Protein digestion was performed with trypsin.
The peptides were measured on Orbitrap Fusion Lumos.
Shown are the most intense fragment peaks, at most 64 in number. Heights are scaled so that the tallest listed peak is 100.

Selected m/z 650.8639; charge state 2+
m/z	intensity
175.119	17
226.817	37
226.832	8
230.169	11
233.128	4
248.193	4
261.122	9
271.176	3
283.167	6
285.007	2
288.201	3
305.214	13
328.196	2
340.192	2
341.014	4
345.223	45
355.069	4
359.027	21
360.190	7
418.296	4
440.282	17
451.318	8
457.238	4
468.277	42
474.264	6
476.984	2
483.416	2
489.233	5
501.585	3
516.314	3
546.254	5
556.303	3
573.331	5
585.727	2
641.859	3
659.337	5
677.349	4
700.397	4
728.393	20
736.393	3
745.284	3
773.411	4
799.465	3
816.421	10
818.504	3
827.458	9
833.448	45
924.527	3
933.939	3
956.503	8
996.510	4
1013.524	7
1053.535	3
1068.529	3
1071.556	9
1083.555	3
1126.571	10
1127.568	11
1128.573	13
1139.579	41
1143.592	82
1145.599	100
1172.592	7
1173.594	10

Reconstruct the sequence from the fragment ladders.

A neutral mass of 1299.713 Da follows from the precursor at m/z 650.8639 with charge 2+.

From a start of water plus a proton (19.018), the y ions read from the C-terminal end:
y1 175.119: +156.101 = R
y2 288.201: +113.082 = L/I
y3 345.223: +57.022 = G
y4 474.264: +129.041 = E
y5 573.331: +99.067 = V
y6 736.393: +163.062 = Y
y7 833.448: +97.055 = P
MH+ exceeds the last y ion by 467.27, corresponding to Y with the terminal +304.21

Series: b; read from: N-terminus; start: a proton (1.007):
b1 468.277: +467.270 = Y with the terminal +304.21
b3 728.393: +260.116 = a gap (could be L/I + M(+15.99), or P + Y, in either order)
b4 827.458: +99.065 = V
b5 956.503: +129.045 = E
b6 1013.524: +57.021 = G
Going from the last b ion to the whole peptide (MH+ minus water): 269.19 = a gap (could be L/I + R, in either order)

The spectrum is assigned to [TMTpro]-YPYVEGLR, calculated mass 1299.715 Da. The masses do not tell L from I, so that choice is not read from the ladders.

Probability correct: 99%
Peak identities: y(7) = 833.448, y(3) = 345.223, b(1) = 468.277, b(3) = 728.393, a(1) = 440.282, y(1) = 175.119, tag ion = 305.214, y(7)-NH3 = 816.421, b(4) = 827.458, b(5) = 956.503, y(6)-NH3(2+) = 360.190, b(6) = 1013.524, y(4) = 474.264, PYVE internal = 489.233, PYVEGL internal = 659.337, y(5) = 573.331, PYVEG internal = 546.254, y(4)-NH3 = 457.238, a(3) = 700.397, y(6) = 736.393, a(4) = 799.465, y(2)-NH3 = 271.176, y(5)-NH3 = 556.303, y(2) = 288.201, parent-H2O(2+) = 641.859, y(3)-NH3 = 328.196